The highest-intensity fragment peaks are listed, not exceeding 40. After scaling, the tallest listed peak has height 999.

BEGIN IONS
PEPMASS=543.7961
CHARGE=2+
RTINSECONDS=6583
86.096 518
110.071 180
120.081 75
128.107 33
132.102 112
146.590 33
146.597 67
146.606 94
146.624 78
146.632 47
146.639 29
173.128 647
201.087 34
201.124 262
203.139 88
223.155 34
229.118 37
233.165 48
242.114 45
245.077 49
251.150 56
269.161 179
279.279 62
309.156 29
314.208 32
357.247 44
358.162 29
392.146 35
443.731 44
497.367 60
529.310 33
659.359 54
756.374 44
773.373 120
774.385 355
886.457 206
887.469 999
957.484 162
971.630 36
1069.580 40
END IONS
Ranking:
1) SIIDEFLHI	99%
Modified residues: none
Chemical formula: C51H79N11O15
Error: +1.8 ppm
Matched intensity: 51%
Bonds covered: 5 of 8
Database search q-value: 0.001
Observed mass: 1085.578 Da
Residues whose order the peaks leave open: S1-I2, D4-E5, F6-L7
Peak identities:
86.096: imm L/I
110.071: imm H
120.081: imm F
132.102: y1
173.128: a2
201.124: b2
229.118: internal ID
245.077: internal DE
251.150: y2-H2O
269.161: y2
314.208: b3
358.162: internal IDE
392.146: internal DEF
443.731: y7²⁺
529.310: y4
773.373: y6
886.457: y7

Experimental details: Taxonomy: Homo sapiens. The study characterises the HLA class I immunopeptidome of an Ewing sarcoma cell line expressing HLA-A*02:01 to find presented epitopes of the tumour-associated antigen LOXHD1. Cells were analysed before and after interferon gamma exposure, and the eluted peptides were fractionated into pools before LC-MS. Experimental condition: run type: fraction series; strain: SK-N-MC expressing HLA-A*02:01; material: cells; health: Ewing sarcoma; treatment: untreated; extract: HLA class I peptides (bb7.2 immunoprecipitation); fraction: 2. Proteolytic digestion was not part of the sample preparation. The data come from Orbitrap Fusion.